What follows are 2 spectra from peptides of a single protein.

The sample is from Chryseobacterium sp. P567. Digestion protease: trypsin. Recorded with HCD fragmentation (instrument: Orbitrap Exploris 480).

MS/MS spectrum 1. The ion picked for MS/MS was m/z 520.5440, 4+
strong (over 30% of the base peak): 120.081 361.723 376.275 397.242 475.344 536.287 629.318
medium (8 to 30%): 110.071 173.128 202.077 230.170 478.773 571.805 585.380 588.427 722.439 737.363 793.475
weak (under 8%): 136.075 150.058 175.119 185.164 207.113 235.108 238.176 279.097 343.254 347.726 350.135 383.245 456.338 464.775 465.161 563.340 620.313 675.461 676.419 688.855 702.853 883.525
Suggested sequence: (+229.16)-ILEHAYDADFSIVK(+229.16) (99%)
Peak labels: y1 (376.275); y2 (475.344); y2²⁺ (238.176); y3 (588.427); y4 (675.461); b1 (343.254); b2 (456.338); b3 (585.380); b4 (722.439); b4²⁺ (361.723); b5 (793.475); b5²⁺ (397.242); b6²⁺ (478.773); b7²⁺ (536.287); b8²⁺ (571.805); b9²⁺ (629.318); b10²⁺ (702.853); b9-H2O²⁺ (620.313); b11-H2O²⁺ (737.363); internal-AY-CO (207.113); internal-AY (235.108); internal-YD (279.097); internal-AYD (350.135); internal-YDAD (465.161); H immonium (110.071); F immonium (120.081); Y immonium (136.075); whole tag (230.170)

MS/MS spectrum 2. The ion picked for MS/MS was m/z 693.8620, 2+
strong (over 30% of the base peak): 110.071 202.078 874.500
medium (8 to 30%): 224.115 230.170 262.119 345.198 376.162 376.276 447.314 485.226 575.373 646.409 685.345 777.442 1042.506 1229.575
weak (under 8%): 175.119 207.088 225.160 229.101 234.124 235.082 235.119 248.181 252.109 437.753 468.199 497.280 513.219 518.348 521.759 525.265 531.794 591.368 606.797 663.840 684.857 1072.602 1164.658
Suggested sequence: NFNHPMAGAAK(+229.16) (99%)
Peak labels: y1 (376.276); y2 (447.314); y3 (518.348); y4 (575.373); y5 (646.409); y6 (777.442); y7 (874.500); y7²⁺ (437.753); b2 (262.119); b3 (376.162); b4 (513.219); a2 (234.124); a4 (485.226); p-H2O²⁺ (684.857); p-NH3²⁺ (685.345); internal-NH-CO (224.115); internal-PM (229.101); internal-HP (235.119); internal-NH (252.109); H immonium (110.071); whole tag (230.170)

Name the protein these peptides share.
CoA transferase subunit A (EU348_08690, A0A411DLU1, Chryseobacterium indologenes).

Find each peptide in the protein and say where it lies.
ILEHAYDADFSIVK (143-156), NFNHPMAGAAK (174-184).

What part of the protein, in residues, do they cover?
The peptides include 25 of the 233 residues of the protein (11%).